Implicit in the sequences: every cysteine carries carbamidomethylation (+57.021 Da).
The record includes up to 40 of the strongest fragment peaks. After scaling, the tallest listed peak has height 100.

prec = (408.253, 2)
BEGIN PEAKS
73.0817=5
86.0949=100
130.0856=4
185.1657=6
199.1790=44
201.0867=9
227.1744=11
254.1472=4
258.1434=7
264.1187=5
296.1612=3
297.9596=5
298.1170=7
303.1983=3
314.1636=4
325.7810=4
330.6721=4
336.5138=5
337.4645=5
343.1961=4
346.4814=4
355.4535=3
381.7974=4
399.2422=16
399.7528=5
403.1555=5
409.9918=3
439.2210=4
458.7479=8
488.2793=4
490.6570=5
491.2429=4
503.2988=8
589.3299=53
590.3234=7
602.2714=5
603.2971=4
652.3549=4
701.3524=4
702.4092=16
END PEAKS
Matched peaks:
m/z 86.0949: immonium L/I
m/z 589.3299: y6
m/z 199.1790: a2
m/z 702.4092: y7
m/z 399.2422: parent-H2O++
m/z 227.1744: b2
m/z 652.3549: b7-NH3
m/z 488.2793: y5
m/z 130.0856: y1-NH3
m/z 343.1961: y7-NH3++
m/z 303.1983: y3
Best hit: LLTNAGVK
Match confidence: 95%
Could also be: none close
Modifications: none
Molecular formula: C36H66N10O11
Calculated monoisotopic mass: 814.4913 Da
Explained intensity: 64%
Cleavages seen: 4 of 7
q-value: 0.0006

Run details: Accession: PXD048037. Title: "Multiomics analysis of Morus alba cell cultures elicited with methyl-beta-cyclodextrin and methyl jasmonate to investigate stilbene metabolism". The analysed material came from Morus alba. Morus alba cell suspension cultures were elicited with methyl-beta-cyclodextrin plus methyl jasmonate to study stilbene biosynthesis. Elicited and control cultures were sampled over a time course, and label-free proteomics was run at 24, 48 and 72 hours alongside RNA-seq used to reannotate the genome. Sample details: material: suspension culture cells; extract: total protein, phenol extraction, tryptic digest. enzyme=trypsin. Measured on 6550 iFunnel Q-TOF LC/MS (CID).